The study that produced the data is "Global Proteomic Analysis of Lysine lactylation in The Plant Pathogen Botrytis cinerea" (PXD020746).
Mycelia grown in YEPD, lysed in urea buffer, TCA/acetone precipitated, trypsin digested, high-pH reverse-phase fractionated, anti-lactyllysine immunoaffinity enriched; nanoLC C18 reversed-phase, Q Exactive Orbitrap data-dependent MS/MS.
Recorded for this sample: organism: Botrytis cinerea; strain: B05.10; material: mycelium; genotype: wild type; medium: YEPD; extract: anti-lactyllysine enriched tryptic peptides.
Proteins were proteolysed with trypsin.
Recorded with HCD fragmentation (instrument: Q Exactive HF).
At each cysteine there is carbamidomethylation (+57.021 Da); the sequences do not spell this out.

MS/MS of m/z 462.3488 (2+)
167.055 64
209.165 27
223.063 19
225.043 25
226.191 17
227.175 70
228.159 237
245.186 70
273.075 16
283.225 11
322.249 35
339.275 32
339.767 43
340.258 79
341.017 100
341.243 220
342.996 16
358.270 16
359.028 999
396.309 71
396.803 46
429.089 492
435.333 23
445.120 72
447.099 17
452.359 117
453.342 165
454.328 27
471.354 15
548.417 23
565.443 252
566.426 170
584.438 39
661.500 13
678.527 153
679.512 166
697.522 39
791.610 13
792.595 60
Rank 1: none found